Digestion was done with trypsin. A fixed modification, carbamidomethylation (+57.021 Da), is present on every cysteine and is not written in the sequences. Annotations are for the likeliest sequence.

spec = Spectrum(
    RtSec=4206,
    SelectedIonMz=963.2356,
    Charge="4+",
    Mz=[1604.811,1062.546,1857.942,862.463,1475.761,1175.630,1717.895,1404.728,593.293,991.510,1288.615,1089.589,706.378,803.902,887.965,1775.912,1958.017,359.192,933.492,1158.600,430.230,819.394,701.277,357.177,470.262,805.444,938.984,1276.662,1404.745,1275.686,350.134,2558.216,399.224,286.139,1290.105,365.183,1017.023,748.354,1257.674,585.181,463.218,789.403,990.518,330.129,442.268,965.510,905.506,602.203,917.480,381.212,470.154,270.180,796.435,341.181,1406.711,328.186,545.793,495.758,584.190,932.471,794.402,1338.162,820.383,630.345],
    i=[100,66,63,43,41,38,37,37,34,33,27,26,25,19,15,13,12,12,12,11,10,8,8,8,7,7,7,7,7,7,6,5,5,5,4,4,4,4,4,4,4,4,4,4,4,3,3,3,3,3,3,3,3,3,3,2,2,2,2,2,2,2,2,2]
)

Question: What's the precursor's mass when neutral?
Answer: 3848.913 Da, which is the difference m/z − 1.00728 multiplied by 4.

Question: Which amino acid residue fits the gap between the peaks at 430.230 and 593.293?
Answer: The distance between the peaks is 163.063, which fits the residue mass of tyrosine (Y), 163.063.

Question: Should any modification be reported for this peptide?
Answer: No, none to report.

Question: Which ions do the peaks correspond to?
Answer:
270.180,int. GVI
286.139,int. EGV
328.186,b3
330.129,int. EAE
341.181,y3-H2O
350.134,int. YAD
357.177,int. AEGV
359.192,y3
399.224,int. DVIA
430.230,y4
463.218,int. IYAD
495.758,b9++
593.293,y5
706.378,y6
796.435,b7
805.444,y7
862.463,y8
887.965,b17++
905.506,a8
933.492,b8
990.518,b9
991.510,y9
1062.546,y10
1089.589,b10
1158.600,b11-H2O
1175.630,y11
1257.674,b12-H2O
1275.686,b12
1288.615,b25++
1338.162,b26++
1404.728,b13
1475.761,b14
1604.811,b15
1717.895,b16
1857.942,b18-H2O
2558.216,b25-H2O

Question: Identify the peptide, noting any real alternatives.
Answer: VVELAHFHGVSVEAELGTVGGQEDDVIAEGVIYADPK, 98%